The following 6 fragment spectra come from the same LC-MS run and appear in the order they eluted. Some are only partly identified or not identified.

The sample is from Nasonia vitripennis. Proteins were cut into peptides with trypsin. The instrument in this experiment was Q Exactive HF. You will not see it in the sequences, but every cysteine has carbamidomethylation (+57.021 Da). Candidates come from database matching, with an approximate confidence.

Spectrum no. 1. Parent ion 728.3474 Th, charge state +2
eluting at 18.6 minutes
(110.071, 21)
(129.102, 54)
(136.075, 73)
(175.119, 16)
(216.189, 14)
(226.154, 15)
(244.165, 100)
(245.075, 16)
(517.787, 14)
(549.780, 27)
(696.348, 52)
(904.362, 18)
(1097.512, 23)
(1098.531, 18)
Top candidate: unassigned
Precursor neutral mass: 1454.680 Da

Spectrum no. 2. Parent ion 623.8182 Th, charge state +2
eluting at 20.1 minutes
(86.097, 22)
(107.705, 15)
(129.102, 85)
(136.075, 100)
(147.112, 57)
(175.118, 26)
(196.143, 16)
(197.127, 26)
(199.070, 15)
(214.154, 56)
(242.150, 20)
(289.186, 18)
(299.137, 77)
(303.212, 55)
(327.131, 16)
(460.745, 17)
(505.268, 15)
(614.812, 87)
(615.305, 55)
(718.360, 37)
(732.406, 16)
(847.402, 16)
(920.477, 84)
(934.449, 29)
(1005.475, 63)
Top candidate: QLASEENSVAAK - 95%
Elemental formula: C51H87N15O21; Mass error: +1.4 ppm; From protein: Cilia- and flagella-associated protein 58 central coiled coil domain-containing protein (A0A7M7LRR0); Position in protein: 156-167; Precursor neutral mass: 1245.622 Da
Peak annotations: 147.112 is y1; 289.186 is y3; 718.360 is y7; 847.402 is y8; 934.449 is y9; 1005.475 is y10; 242.150 is b2; 129.102 is y1-H2O; 214.154 is a2; 614.812 is parent-H2O++; 615.305 is parent-NH3++; 86.097 is immonium L/I

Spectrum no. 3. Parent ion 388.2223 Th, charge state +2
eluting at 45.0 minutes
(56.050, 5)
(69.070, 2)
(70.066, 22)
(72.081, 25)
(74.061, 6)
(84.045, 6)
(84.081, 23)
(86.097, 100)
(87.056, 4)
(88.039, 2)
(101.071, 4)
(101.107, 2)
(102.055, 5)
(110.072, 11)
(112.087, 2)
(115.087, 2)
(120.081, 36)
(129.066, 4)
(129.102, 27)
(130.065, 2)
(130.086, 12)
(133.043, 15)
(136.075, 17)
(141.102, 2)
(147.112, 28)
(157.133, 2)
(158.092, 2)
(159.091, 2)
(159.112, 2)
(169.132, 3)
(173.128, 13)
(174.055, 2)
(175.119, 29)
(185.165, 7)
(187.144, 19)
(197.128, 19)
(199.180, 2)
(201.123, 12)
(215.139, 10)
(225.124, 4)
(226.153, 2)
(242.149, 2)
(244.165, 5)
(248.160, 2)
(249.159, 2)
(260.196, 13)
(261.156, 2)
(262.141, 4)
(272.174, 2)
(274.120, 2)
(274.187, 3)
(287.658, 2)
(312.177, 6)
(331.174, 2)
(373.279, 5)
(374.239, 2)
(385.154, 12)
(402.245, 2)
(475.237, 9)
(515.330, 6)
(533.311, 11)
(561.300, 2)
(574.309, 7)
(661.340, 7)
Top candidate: unknown
Precursor neutral mass: 774.430 Da

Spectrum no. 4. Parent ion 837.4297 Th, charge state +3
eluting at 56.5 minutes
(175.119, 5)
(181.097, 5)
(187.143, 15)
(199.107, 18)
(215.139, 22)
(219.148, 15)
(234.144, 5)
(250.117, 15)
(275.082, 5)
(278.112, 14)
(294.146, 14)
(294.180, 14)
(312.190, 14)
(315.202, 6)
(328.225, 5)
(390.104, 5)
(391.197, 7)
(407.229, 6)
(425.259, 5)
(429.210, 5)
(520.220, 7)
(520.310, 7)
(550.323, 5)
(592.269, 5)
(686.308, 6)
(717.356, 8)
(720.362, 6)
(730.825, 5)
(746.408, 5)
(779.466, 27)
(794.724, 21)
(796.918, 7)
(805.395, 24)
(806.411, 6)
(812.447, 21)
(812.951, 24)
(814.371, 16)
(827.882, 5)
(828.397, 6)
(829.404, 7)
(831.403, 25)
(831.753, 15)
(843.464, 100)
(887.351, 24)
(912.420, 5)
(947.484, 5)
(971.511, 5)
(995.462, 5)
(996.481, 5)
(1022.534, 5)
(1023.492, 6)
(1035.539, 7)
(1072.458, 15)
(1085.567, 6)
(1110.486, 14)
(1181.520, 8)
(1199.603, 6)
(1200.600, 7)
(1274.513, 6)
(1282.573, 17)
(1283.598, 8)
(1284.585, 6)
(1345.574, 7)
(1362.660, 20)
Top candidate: none found
Precursor neutral mass: 2509.267 Da

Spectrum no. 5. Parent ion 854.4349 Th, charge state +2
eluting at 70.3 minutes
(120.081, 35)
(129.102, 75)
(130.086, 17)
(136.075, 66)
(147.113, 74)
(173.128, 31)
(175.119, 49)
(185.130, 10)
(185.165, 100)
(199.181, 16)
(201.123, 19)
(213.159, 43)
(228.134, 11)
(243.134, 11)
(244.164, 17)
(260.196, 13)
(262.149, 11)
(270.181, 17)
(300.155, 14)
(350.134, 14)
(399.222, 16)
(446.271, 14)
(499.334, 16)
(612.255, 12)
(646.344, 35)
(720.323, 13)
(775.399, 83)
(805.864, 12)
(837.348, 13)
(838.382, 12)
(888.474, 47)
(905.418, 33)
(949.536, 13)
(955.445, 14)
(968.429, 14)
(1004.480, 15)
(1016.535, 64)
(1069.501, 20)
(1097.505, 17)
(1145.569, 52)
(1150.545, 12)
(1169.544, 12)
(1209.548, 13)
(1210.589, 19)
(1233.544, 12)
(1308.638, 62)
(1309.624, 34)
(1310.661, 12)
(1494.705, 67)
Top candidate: unknown
Precursor neutral mass: 1706.855 Da

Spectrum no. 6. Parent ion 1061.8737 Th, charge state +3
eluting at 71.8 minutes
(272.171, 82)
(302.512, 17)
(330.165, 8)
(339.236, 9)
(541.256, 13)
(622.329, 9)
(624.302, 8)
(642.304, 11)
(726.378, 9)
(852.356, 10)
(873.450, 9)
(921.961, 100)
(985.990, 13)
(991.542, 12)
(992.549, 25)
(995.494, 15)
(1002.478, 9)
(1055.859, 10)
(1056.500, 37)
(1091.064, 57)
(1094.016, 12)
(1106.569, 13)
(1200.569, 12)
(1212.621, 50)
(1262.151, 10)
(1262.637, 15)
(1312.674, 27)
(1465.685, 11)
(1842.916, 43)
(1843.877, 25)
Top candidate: unassigned
Precursor neutral mass: 3182.599 Da